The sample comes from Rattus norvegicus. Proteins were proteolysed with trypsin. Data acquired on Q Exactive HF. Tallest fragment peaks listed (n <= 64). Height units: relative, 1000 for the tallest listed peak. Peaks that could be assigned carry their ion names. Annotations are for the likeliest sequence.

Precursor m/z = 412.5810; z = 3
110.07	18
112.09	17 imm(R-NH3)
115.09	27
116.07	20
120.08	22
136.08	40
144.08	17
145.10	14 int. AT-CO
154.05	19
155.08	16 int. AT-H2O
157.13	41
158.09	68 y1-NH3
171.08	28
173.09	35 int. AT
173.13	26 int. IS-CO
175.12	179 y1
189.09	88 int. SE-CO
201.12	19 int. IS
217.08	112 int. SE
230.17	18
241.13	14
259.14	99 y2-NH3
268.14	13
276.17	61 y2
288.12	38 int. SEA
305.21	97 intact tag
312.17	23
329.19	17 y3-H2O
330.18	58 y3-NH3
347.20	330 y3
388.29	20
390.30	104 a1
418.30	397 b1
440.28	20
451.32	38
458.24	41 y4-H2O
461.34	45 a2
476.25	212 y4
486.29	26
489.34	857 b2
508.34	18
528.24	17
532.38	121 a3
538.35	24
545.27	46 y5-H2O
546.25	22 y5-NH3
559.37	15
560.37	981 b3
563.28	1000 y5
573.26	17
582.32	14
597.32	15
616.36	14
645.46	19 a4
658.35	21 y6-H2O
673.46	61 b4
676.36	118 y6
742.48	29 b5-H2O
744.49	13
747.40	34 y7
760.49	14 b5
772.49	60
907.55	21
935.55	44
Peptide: (+304.21)-LAAISEATR 0.99
Modified residues: a TMTpro tag on the N-terminus | Chemical formula: C47[13C]7H95N13[15N]2O17 | Error: +0.5 ppm | Backbone bonds with an ion: 8 of 8 | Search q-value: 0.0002 | Taxon: Rattus norvegicus | Measured neutral mass: 1234.721 Da